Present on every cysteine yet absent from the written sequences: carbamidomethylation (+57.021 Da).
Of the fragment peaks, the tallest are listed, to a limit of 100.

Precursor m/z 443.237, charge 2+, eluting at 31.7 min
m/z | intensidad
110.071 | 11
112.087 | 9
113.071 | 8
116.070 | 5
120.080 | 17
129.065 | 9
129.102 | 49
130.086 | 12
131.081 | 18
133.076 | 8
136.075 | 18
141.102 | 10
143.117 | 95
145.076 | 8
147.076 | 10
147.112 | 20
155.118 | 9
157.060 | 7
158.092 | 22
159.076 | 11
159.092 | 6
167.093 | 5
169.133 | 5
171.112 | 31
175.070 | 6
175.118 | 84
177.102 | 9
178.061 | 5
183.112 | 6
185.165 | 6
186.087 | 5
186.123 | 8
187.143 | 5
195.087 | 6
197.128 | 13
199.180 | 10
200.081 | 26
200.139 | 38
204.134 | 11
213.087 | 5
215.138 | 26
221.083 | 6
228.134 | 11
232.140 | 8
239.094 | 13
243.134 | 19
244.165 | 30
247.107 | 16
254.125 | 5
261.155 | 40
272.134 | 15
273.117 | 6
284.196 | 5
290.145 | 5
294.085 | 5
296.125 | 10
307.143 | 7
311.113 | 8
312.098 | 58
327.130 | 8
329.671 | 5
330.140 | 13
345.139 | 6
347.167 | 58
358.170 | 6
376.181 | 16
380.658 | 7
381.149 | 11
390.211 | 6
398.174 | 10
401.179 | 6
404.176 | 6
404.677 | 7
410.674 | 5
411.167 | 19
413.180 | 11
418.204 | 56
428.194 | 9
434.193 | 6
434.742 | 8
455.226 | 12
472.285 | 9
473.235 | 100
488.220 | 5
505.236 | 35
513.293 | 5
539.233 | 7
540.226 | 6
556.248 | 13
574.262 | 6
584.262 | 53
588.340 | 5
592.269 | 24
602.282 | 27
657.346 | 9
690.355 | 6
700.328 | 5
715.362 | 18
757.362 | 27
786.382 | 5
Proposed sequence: GLIEPDGGK - 0.99
Intensity explained: 32%
Bond coverage: 7 of 8
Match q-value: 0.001
Peak identities:
- 147.112: y1 +K
- 204.134: y2 +G
- 261.155: y3 +G
- 376.181: y4 +D
- 473.235: y5 +P
- 602.282: y6 +E
- 715.362: y7 +I
- 171.112: b2 +GL
- 284.196: b3 +I
- 129.102: y1-18
- 130.086: y1-17
- 186.123: y2-18
- 358.170: y4-18
- 455.226: y5-18
- 584.262: y6-18
- 143.117: a2
- 327.130: int PDGG

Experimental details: Sample source (organism): Arabidopsis thaliana. The sample: genotype: PRR9:PRR9-GFP transgenic; material: seedlings; treatment: blue light 40 µmol m-2 s-1; time: 5 h blue light from ZT0 (ZT5); medium: MS medium with 3% sucrose; extract: GFP-Trap immunoprecipitation of PRR9-GFP, on-bead trypsin digest. Peptides were generated by digestion with trypsin. Recorded with HCD fragmentation (instrument: Orbitrap Fusion Lumos).